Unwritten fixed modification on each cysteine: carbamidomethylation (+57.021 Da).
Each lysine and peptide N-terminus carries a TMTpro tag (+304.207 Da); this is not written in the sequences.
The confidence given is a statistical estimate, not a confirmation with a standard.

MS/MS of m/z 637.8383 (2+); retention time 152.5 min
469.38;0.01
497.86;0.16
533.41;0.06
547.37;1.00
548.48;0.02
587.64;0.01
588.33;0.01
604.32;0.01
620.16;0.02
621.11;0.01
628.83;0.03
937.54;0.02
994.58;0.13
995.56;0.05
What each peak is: 937.54: b5, 994.58: b6 +G, 628.83: p-H2O++, 995.56: b6 isotope
Top hit: WLDFAGVY (confidence 0.90)
Mods: only the fixed ones
Calculated monoisotopic mass: 1273.6668 Da
Source protein: Protein phosphatase 1 regulatory subunit 15B (PPP1R15B, Q5SWA1)
Species: Homo sapiens
Specificity: one end was not made by the enzyme

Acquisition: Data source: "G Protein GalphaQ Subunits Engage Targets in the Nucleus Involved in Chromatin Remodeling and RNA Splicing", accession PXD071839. The sample was prepared from Homo sapiens. Sample conditions: strain: HEK293A; material: cells; extract: streptavidin pulldown of biotinylated proteins; multiplexed conditions: Galphaq(Q209L)-TurboID, Galphaq(wild type)-TurboID, TurboID-CaaX control. For digestion, trypsin was used. Spectra from Orbitrap Fusion, fragmentation method CID. Low-resolution MS/MS; allow 0.5 m/z on fragment masses.